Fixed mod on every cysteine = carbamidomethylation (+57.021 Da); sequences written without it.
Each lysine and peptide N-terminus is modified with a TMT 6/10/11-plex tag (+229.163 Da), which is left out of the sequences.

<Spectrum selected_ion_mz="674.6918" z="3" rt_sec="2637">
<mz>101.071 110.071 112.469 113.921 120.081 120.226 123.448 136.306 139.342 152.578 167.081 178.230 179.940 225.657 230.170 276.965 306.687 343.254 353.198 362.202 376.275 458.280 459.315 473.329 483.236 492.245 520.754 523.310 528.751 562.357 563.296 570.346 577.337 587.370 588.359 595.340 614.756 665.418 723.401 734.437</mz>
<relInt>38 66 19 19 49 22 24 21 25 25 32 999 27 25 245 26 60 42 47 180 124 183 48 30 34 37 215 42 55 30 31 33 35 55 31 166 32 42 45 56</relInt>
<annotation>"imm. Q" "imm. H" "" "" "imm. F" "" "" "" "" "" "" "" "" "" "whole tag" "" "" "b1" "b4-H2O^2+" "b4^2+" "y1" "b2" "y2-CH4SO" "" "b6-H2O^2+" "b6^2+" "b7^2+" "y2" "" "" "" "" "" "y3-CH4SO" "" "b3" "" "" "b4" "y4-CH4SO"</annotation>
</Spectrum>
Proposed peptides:
- LN[+0.9840]HQMEGLAFQM[+15.9949]K [near certain]
Modifications: deamidation on N2 and oxidation on M12
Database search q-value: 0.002
Protein match: Apolipoprotein A-IV (Apoa4, P02651)
Protein positions: 234-246
Measured neutral mass: 2021.054 Da
Order taken from the database: M5-E6, L8-Q11

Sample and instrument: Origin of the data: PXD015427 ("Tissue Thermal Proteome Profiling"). The sample was taken from Rattus norvegicus. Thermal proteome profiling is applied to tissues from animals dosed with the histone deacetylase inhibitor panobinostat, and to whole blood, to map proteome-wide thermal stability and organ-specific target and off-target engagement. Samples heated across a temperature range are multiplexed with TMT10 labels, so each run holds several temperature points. Enzyme: trypsin. Which instrument and fragmentation? Q Exactive and HCD.